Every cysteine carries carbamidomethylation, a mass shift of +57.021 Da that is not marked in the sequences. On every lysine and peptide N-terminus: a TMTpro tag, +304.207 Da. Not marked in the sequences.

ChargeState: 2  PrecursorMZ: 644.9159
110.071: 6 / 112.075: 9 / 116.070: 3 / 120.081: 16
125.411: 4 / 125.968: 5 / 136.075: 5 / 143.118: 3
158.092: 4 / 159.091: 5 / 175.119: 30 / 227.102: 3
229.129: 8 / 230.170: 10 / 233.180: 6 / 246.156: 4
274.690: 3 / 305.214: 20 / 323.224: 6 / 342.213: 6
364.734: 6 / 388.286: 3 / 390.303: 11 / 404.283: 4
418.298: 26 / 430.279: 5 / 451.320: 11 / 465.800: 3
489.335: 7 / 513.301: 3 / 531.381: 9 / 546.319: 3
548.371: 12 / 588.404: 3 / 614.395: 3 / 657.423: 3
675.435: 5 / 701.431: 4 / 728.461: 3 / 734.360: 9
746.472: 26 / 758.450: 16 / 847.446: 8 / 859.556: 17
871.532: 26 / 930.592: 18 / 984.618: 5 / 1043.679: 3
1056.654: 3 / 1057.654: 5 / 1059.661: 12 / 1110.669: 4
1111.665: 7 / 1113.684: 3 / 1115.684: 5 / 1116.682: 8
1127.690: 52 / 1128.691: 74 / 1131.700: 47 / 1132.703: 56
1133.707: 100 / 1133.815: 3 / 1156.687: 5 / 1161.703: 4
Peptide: LLGSALALAR, almost certain, 99%
Modifications: only the fixed ones
Calculated monoisotopic mass: 1287.8199 Da
Explained intensity: 31%
Cleavages seen: 9 of 9
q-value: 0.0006
Protein match: NADPH oxidase 2 (CYBB, P04839)
Position in protein: 45-54
Organism: Homo sapiens
Precursor neutral mass: 1287.817 Da
Fragment annotation: 175.12 is y1+; 246.16 is y2+; 430.28 is y4+; 614.40 is y6+; 701.43 is y7+; 758.45 is y8+; 871.53 is y9+; 418.30 is b1+; 531.38 is b2+; 588.40 is b3+; 675.44 is b4+; 746.47 is b5+; 859.56 is b6+; 930.59 is b7+; 1043.68 is b8+; 158.09 is y1-NH3+; 229.13 is y2-NH3+; 342.21 is y3-NH3+; 657.42 is b4-H2O+; 728.46 is b5-H2O+; 390.30 is a1+; 305.21 is tag ion

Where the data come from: In terms of species, the sample is from Homo sapiens. The peptides result from digestion with trypsin. Peptides were fragmented with HCD and the spectra were recorded on Orbitrap Exploris 480.